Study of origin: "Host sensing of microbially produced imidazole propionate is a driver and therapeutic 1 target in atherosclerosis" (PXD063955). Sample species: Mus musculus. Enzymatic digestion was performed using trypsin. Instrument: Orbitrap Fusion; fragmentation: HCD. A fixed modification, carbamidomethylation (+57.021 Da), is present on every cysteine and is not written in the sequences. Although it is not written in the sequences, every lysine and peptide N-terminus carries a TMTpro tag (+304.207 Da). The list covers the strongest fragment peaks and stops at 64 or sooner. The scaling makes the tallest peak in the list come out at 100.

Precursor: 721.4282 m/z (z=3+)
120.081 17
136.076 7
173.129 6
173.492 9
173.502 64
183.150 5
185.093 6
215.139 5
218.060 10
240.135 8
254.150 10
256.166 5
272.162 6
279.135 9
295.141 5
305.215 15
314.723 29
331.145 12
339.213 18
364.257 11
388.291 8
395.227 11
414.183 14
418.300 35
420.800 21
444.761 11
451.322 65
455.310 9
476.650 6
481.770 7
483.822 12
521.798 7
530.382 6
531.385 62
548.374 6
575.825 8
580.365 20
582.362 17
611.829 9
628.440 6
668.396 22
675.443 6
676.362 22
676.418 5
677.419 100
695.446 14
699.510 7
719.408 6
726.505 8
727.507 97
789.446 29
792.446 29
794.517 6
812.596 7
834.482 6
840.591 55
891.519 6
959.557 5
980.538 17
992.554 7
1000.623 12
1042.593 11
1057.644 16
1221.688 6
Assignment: ILPVLCGLTVDPEK (very high, 99%)
Chemical formula: C86[13C]14H170N18[15N]4O27S
Explained intensity: 55%
Cleavages seen: 13 of 13
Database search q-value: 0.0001
Protein match: N-terminal kinase-like protein (Scyl1, Q9EQC5)
Location: 507-520
Precursor neutral mass: 2161.263 Da
What each peak is: 215.139 int LT | 218.060 int CG | 254.150 int GLT-H2O | 272.162 int GLT | 305.215 cleaved tag | 331.145 int LCG | 339.213 y3++ | 418.300 b1+ | 451.322 y1+ | 531.385 b2+ | 580.365 y2+ | 628.440 b3+ | 677.419 y3+ | 699.510 a4+ | 727.507 b4+ | 792.446 y4+ | 812.596 a5+ | 840.591 b5+ | 891.519 y5+ | 992.554 y6+ | 1000.623 b6+ | 1057.644 b7+